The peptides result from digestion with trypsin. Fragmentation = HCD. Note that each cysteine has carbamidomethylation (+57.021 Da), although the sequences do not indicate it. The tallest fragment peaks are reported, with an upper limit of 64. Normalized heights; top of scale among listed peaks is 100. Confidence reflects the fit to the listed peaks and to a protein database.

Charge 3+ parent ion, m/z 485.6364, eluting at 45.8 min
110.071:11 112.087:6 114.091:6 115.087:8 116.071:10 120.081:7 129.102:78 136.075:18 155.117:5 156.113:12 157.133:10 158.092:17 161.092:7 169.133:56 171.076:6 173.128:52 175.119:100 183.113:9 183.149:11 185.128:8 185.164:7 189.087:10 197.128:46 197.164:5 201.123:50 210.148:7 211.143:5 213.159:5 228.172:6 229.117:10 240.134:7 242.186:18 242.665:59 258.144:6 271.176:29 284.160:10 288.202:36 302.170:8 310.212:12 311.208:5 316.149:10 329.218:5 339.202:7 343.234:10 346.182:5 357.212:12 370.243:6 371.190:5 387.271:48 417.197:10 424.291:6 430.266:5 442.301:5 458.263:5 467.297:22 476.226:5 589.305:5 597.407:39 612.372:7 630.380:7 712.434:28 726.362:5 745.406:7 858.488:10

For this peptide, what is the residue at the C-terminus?
R, that is, arginine.

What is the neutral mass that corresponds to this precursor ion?
Mass (neutral) 1453.887 Da, computed as (m/z − 1.00728) × 3.

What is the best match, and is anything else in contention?
IKTVTSLDLPVLR
Match probability: 98%

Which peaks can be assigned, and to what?
112.087 (imm(R-NH3)), 158.092 (y1-NH3), 161.092 (int. TS-CO), 169.133 (int. PV-CO), 171.076 (int. TS-H2O), 173.128 (int. TV-CO), 175.119 (y1), 183.113 (int. TV-H2O), 183.149 (int. LP-CO), 185.164 (int. VL-CO), 189.087 (int. TS), 197.128 (int. PV), 201.123 (int. TV), 211.143 (int. LP), 213.159 (int. VL), 229.117 (int. LD), 242.186 (b2), 242.665 (y4++), 271.176 (y2-NH3), 284.160 (int. TVT-H2O), 288.202 (y2), 302.170 (int. TVT), 310.212 (int. LPV), 311.208 (int. KTV-H2O), 316.149 (int. SLD), 329.218 (int. KTV), 343.234 (b3), 370.243 (y3-NH3), 387.271 (y3), 417.197 (int. TSLD), 424.291 (b4-H2O), 430.266 (int. KTVT), 442.301 (b4), 467.297 (y4-NH3), 597.407 (y5), 612.372 (b6-H2O), 630.380 (b6), 712.434 (y6), 858.488 (b8)

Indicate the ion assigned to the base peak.
For m/z 175.119, the assignment is y1: the last residue (R), charge 1+.

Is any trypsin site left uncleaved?
Cleavage did not occur after K2; the total is 1.